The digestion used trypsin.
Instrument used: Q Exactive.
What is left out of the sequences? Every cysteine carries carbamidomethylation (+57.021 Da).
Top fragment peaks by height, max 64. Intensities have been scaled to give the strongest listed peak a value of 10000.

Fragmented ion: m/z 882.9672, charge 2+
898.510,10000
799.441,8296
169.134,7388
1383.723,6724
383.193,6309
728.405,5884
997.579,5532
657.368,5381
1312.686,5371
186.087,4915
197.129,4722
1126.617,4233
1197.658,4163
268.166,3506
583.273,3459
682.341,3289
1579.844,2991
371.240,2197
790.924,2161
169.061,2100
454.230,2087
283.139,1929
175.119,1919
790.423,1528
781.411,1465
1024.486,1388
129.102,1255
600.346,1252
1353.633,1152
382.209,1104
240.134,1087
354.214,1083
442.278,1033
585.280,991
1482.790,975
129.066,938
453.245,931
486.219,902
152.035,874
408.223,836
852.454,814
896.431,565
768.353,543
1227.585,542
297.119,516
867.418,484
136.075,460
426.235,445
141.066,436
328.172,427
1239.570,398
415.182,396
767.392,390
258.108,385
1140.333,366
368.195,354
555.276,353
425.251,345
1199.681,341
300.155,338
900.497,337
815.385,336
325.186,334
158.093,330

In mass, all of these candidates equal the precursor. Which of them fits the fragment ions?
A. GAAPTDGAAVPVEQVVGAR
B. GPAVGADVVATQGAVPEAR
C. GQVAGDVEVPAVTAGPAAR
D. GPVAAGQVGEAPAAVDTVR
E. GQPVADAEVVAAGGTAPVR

The answer is E, GQPVADAEVVAAGGTAPVR.

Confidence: 99%
Assigned peaks: 898.510 = y10; 799.441 = y9; 169.134 = internal PV-CO; 1383.723 = y15; 383.193 = internal PVAD; 728.405 = y8; 997.579 = y11; 657.368 = y7; 1312.686 = y14; 186.087 = b2; 197.129 = internal PV; 1126.617 = y12; 1197.658 = y13; 268.166 = internal PVA; 583.273 = internal PVADAE; 1579.844 = y17; 371.240 = y3; 790.924 = y17++ M+1; 169.061 = b2-NH3; 454.230 = internal PVADA; 283.139 = b3; 175.119 = y1; 790.423 = y17++; 600.346 = y6; 382.209 = b4; 354.214 = y3-NH3; 442.278 = y4; 1482.790 = y16; 129.066 = internal AG; 453.245 = b5; 768.353 = b8; 867.418 = b9; 415.182 = internal DAEV; 425.251 = y4-NH3; 300.155 = internal AEV; 325.186 = internal QPV; 158.093 = a2
Likely also present: EQGVNSQQEMAAAFTR, 2+, precursor 883.91. Ions: 258.108 = b2; 767.392 = y7; 896.431 = y8; 1024.486 = y9; 1239.570 = y11